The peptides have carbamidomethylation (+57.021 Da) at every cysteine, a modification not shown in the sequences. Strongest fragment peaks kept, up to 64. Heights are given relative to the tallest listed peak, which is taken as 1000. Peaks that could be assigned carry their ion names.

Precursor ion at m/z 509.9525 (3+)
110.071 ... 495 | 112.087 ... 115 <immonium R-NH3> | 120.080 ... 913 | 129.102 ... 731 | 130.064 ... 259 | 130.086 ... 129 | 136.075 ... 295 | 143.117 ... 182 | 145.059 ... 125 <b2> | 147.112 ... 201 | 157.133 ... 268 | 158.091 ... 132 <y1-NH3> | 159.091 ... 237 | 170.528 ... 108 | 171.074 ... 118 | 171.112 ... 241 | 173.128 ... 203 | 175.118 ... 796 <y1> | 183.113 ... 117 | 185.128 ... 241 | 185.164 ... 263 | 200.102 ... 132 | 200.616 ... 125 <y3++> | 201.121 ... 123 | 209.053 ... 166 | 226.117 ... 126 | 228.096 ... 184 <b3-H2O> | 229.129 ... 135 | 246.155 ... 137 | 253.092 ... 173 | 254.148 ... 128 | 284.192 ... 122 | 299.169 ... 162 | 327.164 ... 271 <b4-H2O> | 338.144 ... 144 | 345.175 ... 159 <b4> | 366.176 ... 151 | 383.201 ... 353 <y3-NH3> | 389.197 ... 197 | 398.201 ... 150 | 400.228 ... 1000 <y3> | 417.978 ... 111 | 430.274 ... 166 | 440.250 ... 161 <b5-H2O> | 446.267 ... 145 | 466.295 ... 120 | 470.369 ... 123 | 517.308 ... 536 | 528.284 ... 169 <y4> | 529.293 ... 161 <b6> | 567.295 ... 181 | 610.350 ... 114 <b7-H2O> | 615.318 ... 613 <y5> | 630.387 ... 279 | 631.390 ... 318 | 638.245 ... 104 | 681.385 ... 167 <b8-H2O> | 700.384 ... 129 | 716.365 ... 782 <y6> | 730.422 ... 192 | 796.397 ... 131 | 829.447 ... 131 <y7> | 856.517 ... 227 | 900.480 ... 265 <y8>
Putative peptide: SGTVIAVALTSQPQR (99%)
PTMs: none
Molecular formula: C65H114N20O22
Calculated mass: 1526.8417 Da
Mass error: -3.9 ppm
Share of listed intensity explained: 37%
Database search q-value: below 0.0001
Organism: Nitrospira moscoviensis

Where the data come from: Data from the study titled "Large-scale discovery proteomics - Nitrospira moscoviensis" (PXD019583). This one is from Nitrospira moscoviensis. The sample: run type: fraction series; strain: M-1; genome: NZ_CP011801.1; material: cells; medium: NOB mineral salts medium with nitrite; setting: membrane bioreactor, steady state; extract: soluble protein fraction, high pH reversed-phase fractionated; fraction: high pH fraction 6. Enzyme: trypsin. Spectra from Q Exactive.